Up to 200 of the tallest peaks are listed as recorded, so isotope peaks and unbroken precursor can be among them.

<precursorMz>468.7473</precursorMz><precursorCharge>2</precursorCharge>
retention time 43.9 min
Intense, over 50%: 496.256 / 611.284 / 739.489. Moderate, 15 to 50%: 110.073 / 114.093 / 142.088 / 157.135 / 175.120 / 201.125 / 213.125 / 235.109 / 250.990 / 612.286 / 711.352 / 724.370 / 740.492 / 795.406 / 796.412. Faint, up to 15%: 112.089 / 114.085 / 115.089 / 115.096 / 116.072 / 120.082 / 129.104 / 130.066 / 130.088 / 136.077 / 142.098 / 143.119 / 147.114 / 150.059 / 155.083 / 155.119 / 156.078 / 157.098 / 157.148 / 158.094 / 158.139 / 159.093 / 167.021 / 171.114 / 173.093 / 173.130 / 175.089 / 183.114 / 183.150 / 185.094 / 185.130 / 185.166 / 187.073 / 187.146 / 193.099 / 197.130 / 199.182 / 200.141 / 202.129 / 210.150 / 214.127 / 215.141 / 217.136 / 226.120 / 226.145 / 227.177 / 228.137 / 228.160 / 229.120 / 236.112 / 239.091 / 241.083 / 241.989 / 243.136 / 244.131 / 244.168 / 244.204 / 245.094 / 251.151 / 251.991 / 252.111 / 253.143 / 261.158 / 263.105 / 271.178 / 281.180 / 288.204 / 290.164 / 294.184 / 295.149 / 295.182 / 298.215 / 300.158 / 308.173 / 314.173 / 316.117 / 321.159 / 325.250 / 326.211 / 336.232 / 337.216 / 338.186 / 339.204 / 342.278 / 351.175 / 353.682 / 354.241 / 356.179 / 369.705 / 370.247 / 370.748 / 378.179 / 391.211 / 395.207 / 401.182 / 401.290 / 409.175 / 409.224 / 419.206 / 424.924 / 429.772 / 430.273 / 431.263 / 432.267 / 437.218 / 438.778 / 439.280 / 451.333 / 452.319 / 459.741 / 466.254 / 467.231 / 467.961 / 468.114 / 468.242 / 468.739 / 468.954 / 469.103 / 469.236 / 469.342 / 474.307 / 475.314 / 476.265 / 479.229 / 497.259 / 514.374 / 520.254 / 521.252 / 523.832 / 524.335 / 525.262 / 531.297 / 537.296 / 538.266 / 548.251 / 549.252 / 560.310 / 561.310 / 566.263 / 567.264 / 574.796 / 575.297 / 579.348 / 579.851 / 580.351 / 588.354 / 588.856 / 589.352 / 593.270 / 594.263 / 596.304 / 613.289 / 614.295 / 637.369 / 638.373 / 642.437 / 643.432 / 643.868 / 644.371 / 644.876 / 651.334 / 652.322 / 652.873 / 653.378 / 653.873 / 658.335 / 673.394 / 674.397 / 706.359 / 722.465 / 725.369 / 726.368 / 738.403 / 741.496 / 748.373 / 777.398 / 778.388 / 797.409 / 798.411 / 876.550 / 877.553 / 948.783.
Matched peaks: y1+ at 175.120, y2+ at 338.186, y3+ at 395.207, y4+ at 496.256, y5+ at 611.284, y6+ at 724.370, y7+ at 795.406, b1+ at 142.088, b2+ at 213.125, b3+ at 326.211, y1-NH3+ at 158.094, y2-NH3+ at 321.159, y3-NH3+ at 378.179, y4-NH3+ at 479.229, y5-H2O+ at 593.270, y5-NH3+ at 594.263, y6-H2O+ at 706.359, y6-H2O++ at 353.682, y7-H2O+ at 777.398, a1+ at 114.093, a2+ at 185.130, a3+ at 298.215, precursor-H2O++ at 459.741, internal AID at 300.158, immonium R-NH3 at 112.089, immonium Y at 136.077, a1+ isotope at 115.096, b2+ isotope at 214.127, y4+ isotope at 497.259, y5+ isotope at 612.286, y5+ 2nd isotope at 613.289, y6+ isotope at 725.369, y6+ 2nd isotope at 726.368, y7+ isotope at 796.412, y7+ 2nd isotope at 797.409, y7+ 3rd isotope at 798.411
Proposed peptide: [+42.0106]-VAIDTGYR
Assignment confidence: high, 99%
Mods: acetylation on the N-terminus | Chemical formula: C41H65N11O14 | Explained intensity: 36% | Backbone bonds with an ion: 7 of 7 | Protein: Aldo-keto reductase family 1 member D1 (AKR1D1, P51857) | Neutral mass: 935.480 Da | Residues whose order the peaks leave open: none

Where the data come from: The sample comes from Homo sapiens. Proteins were digested with trypsin. The technique used to fragment the peptides was HCD.